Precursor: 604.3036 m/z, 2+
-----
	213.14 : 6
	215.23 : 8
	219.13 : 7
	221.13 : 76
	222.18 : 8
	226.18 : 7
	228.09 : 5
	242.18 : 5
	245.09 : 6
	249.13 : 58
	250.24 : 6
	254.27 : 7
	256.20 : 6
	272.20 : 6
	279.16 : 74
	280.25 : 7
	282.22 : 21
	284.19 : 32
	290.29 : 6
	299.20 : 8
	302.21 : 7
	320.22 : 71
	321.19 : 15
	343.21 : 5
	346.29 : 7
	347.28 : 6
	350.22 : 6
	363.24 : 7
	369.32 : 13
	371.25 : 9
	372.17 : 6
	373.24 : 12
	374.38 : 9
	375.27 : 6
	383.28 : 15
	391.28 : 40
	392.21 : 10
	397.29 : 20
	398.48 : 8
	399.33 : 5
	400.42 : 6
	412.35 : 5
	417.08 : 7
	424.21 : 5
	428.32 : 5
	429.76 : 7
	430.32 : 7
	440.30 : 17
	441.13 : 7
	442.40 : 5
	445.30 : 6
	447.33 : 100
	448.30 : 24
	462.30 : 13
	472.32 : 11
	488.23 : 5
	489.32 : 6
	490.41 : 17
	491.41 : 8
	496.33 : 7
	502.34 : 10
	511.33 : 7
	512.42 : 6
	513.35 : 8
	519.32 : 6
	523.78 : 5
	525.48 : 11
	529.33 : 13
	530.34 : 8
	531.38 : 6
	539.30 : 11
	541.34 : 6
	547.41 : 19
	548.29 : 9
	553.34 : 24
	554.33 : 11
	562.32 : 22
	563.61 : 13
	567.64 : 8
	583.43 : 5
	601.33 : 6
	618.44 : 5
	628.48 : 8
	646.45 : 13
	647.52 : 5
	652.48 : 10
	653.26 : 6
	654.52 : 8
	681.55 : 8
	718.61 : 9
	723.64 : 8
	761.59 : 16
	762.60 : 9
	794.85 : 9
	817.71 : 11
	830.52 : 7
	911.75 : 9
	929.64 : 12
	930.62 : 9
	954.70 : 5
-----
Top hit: TFAAVGVDPAIM[+15.9949] (confidence 99%)
Cleavages seen: 9 of 11; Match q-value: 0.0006; Taxon: Arabidopsis thaliana
Fragment ions:
279.16 y2 +IM[+15.9949]
350.22 y3 +A
447.33 y4 +P
562.32 y5 +D
249.13 b2 +TF
320.22 b3 +A
391.28 b4 +A
490.41 b5 +V
547.41 b6 +G
646.45 b7 +V
761.59 b8 +D
929.64 b10 +PA
302.21 b3-H2O
373.24 b4-H2O
472.32 b5-H2O
529.33 b6-H2O
628.48 b7-H2O
221.13 a2
363.24 a4
462.30 a5
618.44 a7
830.52 a9
392.21 b4 isotope
448.30 y4 isotope
647.52 b7 isotope
762.60 b8 isotope
930.62 b10 isotope

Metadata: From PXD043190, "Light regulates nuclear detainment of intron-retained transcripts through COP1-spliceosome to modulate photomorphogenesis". The origin of the sample is Arabidopsis thaliana. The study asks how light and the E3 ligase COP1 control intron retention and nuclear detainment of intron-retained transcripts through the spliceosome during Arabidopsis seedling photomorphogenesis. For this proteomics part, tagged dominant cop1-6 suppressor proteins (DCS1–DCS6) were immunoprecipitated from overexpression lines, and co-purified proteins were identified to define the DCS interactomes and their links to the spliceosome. The protein sample was treated with trypsin for digestion. The measurements used Orbitrap Fusion as the mass spectrometer and HCD for fragmentation. Fragment tolerance: 0.5 m/z.